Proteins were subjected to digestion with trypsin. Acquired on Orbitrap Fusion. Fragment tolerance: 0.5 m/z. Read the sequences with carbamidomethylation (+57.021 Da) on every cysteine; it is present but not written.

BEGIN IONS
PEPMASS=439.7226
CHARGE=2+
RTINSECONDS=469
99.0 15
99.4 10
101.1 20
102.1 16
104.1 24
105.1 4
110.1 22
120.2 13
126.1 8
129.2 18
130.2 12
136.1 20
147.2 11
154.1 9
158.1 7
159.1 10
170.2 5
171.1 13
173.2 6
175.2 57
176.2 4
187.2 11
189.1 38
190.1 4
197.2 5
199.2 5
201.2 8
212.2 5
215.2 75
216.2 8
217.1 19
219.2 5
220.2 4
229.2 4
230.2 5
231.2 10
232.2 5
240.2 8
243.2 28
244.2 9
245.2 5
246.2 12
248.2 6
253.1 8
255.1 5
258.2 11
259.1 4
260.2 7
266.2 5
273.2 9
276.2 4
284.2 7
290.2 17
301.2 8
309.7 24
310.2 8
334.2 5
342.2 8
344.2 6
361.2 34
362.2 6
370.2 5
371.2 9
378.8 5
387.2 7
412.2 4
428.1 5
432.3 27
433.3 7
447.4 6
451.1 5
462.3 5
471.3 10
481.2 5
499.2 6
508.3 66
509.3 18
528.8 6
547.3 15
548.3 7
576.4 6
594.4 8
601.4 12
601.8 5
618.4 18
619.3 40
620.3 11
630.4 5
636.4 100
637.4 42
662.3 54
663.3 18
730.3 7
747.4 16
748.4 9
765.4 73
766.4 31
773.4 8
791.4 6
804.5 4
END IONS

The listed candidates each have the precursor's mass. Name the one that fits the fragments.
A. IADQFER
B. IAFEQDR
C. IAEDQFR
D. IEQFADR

(D)
Matched b and y ion counts: 5 for A, 4 for B, 2 for C and 9 for D.

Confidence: high
Assigned peaks:
636.4	y5
215.2	a2
765.4	y6
508.3	y4
175.2	y1
637.4	y5 isotope
619.3	y5-NH3
361.2	y3
766.4	y6 isotope
243.2	b2
618.4	y5-H2O
509.3	y4 isotope
290.2	y2
747.4	y6-H2O
120.2	immonium F
620.3	y5-NH3 isotope
273.2	y2-NH3
371.2	b3
158.1	y1-NH3
362.2	y3 isotope
344.2	y3-NH3